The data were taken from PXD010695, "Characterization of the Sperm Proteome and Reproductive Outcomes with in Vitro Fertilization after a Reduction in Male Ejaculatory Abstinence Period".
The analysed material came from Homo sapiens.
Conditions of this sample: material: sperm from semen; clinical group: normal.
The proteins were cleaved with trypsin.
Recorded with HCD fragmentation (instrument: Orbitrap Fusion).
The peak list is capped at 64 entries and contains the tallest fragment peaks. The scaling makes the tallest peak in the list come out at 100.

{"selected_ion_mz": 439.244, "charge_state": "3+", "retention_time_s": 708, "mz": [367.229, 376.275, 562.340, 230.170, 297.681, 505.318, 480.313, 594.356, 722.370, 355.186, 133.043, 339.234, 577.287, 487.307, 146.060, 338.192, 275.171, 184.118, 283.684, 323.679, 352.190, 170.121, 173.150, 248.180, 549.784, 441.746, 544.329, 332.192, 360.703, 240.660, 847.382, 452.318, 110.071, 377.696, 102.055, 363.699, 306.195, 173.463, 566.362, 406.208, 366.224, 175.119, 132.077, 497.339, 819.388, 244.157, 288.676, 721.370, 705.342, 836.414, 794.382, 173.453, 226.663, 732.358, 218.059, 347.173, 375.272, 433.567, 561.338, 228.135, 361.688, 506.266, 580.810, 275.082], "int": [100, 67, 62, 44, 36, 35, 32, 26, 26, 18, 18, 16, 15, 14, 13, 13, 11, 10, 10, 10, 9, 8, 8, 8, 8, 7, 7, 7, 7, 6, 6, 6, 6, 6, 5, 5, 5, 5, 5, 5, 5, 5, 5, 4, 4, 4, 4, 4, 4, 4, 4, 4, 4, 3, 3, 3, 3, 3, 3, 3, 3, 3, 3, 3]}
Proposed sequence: [TMT6plex]-HLNC[Carbamidomethyl]GEK[TMT6plex]
Certainty: firm, 99%
Molecular formula: C50[13C]8H96N14[15N]2O16S; Calculated monoisotopic mass: 1314.7120 Da; Share of listed intensity explained: 72%; Cleavages seen: 6 of 6; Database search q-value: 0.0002; Neutral mass: 1314.710 Da
Explained peaks:
102.06	immonium E
110.07	immonium H
133.04	immonium C(cam)
184.12	b1(2+)
218.06	internal C[Carbamidomethyl]G
228.14	internal LN
230.17	intact tag
240.66	b2(2+)
244.16	y2-H2O(2+)
275.08	internal NC[Carbamidomethyl]
288.68	b3-H2O(2+)
297.68	b3(2+)
339.23	a1
361.69	y4(2+)
367.23	b1
376.28	y1
377.70	b4(2+)
406.21	b5(2+)
433.57	precursor-NH3(3+)
452.32	a2
480.31	b2
487.31	y2-H2O
505.32	y2
544.33	y3-H2O
562.34	y3
566.36	a3
594.36	b3
705.34	y4-NH3
722.37	y4
794.38	b5-NH3
819.39	y5-NH3
836.41	y5